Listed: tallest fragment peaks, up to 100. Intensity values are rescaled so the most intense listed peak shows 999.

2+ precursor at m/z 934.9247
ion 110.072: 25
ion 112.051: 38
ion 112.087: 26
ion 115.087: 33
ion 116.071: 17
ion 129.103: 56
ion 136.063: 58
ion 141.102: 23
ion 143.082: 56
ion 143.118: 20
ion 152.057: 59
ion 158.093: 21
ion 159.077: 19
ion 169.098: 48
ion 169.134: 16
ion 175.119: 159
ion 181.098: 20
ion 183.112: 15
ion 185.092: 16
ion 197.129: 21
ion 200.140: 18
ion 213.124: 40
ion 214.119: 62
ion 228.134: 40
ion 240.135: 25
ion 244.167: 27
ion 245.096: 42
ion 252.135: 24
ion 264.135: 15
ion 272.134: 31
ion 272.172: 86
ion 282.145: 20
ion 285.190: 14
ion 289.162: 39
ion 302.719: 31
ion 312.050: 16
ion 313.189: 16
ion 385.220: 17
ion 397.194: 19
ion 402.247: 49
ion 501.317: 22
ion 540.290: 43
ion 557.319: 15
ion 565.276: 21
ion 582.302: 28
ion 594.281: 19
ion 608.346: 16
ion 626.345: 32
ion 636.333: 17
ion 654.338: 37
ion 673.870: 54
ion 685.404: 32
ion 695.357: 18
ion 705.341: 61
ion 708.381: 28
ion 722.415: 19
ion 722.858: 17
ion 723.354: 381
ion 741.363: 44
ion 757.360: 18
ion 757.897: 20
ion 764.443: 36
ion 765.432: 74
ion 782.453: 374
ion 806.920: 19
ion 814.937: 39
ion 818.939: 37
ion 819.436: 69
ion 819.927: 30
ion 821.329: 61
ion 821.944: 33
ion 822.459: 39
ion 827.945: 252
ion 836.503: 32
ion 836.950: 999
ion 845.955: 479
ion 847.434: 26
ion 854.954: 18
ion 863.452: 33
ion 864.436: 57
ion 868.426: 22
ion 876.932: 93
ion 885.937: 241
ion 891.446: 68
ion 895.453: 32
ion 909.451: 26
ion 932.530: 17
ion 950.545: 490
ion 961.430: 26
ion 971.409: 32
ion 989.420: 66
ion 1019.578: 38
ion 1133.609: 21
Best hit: GTVS(ph)GRNS(ph)PAPPSVLNR (good, 95%)
Formula: C71H123N25O30P2
Calculated monoisotopic mass: 1867.8343 Da
Mass error: +0.3 ppm
Protein match: ubiquitinyl hydrolase 1 (NCU00480, Q7RWU7)
Organism: Neurospora crassa
Measured neutral mass: 1867.835 Da
Peak annotations:
  112.087 imm R-NH3
  158.093 y1-NH3
  159.077 b2
  175.119 y1
  240.135 b3-H2O
  264.135 int. PPS-H2O
  272.134 y2-NH3
  282.145 int. PPS
  289.162 y2
  385.220 y3-NH3
  402.247 y3
  501.317 y4
  540.290 b6-H3PO4
  608.346 int. PPSVLN
  654.338 b7-H3PO4
  673.870 y13-H3PO4++
  685.404 y6
  722.858 y13++
  764.443 y7-H2O
  765.432 y7-NH3
  782.453 y7
  821.329 b8-H3PO4
  885.937 parent-H3PO4++
  932.530 y9-H2O
  950.545 y9
  989.420 b10-H3PO4
  1133.609 y11-H3PO4

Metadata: The specimen is from Neurospora crassa. Experimental condition: strain: FGSC 2489; genotype: wild type; medium: Vogel's salts, pre-grown on 2% sucrose; treatment: cellobiose; dose: 0.5%; time: 2 minute; extract: IMAC phosphopeptide enrichment. Proteins were proteolysed with trypsin. Measurements were performed with Q Exactive as the instrument.